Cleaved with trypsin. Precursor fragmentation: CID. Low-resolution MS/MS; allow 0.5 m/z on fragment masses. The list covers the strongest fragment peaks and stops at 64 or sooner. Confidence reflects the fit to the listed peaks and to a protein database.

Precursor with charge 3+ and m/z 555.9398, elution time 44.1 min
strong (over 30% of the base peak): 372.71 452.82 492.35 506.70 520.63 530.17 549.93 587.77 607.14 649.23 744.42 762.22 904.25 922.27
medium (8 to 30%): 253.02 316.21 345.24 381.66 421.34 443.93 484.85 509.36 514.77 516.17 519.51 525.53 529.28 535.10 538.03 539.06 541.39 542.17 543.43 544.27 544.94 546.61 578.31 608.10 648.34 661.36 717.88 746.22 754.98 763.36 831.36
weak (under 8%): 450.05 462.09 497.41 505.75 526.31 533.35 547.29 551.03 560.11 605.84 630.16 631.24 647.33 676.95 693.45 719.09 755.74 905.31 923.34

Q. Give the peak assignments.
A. 492.35 (y4); 607.14 (y5); 372.71 (y6^2); 904.25 (y7); 452.82 (y7^2); 509.36 (y8^2); 544.94 (y9^2); 649.23 (b4); 762.22 (b5); 922.27 (b6); 530.17 (b7^2); 587.77 (b8^2); 661.36 (b9^2); 717.88 (b10^2); 746.22 (b11^2); 560.11 (b3-18); 631.24 (b4-18); 549.93 (parent-18^3); 608.10 (y5 iso1); 763.36 (b5 iso1); 905.31 (y7 iso1); 923.34 (b6 iso1)

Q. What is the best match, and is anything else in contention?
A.
1) [TMT6plex]-C[Carbamidomethyl]STALC[Carbamidomethyl]HDFLGR, probability 0.99

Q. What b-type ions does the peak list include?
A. b4, b5, b6, b7, b8, b9, b10 and b11.

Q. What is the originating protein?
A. BTB/POZ domain-containing protein 8 (Btbd8, D3YUB6), residues 1248 to 1259 (other genes whose proteins hold it: 1).

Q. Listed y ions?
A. y4, y5, y6, y7, y8 and y9.